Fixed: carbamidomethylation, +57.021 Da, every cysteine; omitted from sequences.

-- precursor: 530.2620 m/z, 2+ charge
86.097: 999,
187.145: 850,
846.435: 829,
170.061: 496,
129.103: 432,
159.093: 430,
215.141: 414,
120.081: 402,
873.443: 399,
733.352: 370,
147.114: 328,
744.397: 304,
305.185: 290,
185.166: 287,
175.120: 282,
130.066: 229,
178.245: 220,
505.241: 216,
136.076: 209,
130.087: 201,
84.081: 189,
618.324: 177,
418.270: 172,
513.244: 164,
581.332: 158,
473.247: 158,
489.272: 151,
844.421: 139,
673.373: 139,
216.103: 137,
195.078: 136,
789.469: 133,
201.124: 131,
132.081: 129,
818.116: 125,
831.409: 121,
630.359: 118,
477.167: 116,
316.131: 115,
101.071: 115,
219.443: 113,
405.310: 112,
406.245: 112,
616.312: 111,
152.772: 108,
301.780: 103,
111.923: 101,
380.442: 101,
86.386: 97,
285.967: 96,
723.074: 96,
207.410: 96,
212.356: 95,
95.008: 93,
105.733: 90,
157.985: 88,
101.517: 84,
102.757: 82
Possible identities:
* WEYYLGTK (confidence 99%)
Modifications: none
Chemical formula: C52H70N10O14
Calculated mass: 1058.5073 Da
Precursor mass error: +2.0 ppm
Matched intensity: 34%
Bonds covered: 6 of 7
Measured neutral mass: 1058.509 Da
Identified fragments:
m/z 147.114: y1
m/z 305.185: y3
m/z 418.270: y4
m/z 581.332: y5
m/z 744.397: y6
m/z 873.443: y7
m/z 316.131: b2
m/z 129.103: y1-H2O
m/z 130.087: y1-NH3
m/z 201.124: y4-NH3^2
m/z 84.081: immonium K-NH3
m/z 86.097: immonium L/I
m/z 136.076: immonium Y
m/z 159.093: immonium W
Likely also present: TLLDIDNTR [z=2] - y1 175.120, b2 215.141, y4 505.241, y5 618.324, y6 733.352, y7 846.435

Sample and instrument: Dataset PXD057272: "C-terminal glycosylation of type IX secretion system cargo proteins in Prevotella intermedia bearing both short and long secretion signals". The sample was obtained from Prevotella intermedia ATCC 25611 = DSM 20706. Sample details: strain: ATCC 25611; medium: brain-heart infusion and tryptic soy broth with hemin, vitamin K and cysteine; time: 24 h growth. For digestion, trypsin was used. Recorded on Orbitrap Fusion Lumos.